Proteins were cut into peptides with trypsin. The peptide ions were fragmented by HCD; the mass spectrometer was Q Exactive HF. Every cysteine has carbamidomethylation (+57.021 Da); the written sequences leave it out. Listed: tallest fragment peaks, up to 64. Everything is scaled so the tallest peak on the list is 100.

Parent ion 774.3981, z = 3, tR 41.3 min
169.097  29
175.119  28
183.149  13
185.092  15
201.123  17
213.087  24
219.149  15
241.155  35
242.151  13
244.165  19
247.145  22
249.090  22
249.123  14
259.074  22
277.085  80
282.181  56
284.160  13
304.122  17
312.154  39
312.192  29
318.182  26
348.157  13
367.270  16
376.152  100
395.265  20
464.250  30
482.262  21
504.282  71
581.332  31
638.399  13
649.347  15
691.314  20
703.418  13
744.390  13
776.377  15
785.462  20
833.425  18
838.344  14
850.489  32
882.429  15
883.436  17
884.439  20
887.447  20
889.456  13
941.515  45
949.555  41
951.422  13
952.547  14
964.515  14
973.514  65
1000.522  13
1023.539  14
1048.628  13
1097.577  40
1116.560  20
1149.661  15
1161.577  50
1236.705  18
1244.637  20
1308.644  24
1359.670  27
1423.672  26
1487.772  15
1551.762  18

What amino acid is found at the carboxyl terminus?
Arginine, i.e. R.

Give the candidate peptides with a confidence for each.
M(ox)EVPALIKDFPLLM(ox)SHYER, fairly confident, 90%

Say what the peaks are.
175.119	y(1)
691.314	y(5)
838.344	y(6)
951.422	y(7)
1161.577	y(9)
1308.644	y(10)
1423.672	y(11)
1551.762	y(12)
776.377	y(12)^2
889.456	y(14)^2
973.514	y(16)^2
649.347	y(16)^3
277.085	b(2)
376.152	b(3)
1097.577	y(9)-CH4SO
1244.637	y(10)-CH4SO
1359.670	y(11)-CH4SO
1487.772	y(12)-CH4SO
744.390	y(12)-CH4SO^2
941.515	y(16)-CH4SO^2
964.515	y(16)-H2O^2
213.087	b(2)-CH4SO
259.074	b(2)-H2O
312.154	b(3)-CH4SO
1000.522	b(17)-H2O^2
249.090	a(2)
348.157	a(3)
282.181	PAL internal
395.265	PALI internal
504.282	IKDF internal